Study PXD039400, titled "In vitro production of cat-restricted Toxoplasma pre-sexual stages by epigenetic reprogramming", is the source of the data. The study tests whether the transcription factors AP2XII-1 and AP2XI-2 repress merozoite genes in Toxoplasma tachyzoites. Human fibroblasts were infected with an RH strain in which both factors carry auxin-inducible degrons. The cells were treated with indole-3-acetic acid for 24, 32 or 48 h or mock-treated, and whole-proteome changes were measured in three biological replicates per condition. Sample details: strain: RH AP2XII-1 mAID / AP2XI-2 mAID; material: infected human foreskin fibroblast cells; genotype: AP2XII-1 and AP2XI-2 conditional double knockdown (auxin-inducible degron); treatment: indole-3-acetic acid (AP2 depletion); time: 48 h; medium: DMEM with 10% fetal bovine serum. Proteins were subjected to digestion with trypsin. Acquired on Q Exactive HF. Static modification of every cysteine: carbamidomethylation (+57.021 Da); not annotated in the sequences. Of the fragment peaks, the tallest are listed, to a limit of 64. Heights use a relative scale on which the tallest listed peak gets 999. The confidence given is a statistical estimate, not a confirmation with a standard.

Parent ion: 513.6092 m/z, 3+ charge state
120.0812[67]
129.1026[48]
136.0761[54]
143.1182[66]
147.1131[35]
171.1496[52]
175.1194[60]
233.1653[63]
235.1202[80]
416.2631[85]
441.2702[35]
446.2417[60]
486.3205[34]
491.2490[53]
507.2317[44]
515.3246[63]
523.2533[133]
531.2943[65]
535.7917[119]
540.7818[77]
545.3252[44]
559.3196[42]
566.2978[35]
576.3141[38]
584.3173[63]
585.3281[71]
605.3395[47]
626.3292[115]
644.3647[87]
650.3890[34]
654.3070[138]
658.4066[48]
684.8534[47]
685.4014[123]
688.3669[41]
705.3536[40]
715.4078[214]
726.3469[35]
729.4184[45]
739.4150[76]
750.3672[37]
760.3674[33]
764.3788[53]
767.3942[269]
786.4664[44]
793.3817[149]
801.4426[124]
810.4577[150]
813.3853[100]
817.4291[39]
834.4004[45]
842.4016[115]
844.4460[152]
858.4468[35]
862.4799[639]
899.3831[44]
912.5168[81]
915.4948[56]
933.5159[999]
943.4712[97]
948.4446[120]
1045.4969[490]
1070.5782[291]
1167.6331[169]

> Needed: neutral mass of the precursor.
1537.806 Da, found by subtracting 1.00728 from the m/z and multiplying the difference by 3.

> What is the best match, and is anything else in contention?
AVSNPHAFALDQIR, 0.99

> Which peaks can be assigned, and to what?
F immonium: 120.0812
a2: 143.1182
y1: 175.1194
PH internal: 235.1202
y3: 416.2631
y4: 531.2943
y9++: 535.7917
y10++: 584.3173
y12++: 684.8534
y6: 715.4078
y7: 862.4799
y8: 933.5159
y9: 1070.5782
y10: 1167.6331

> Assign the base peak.
m/z 933.5159 is identified as y8, representing the last 8 residues (AFALDQIR), charge 1+.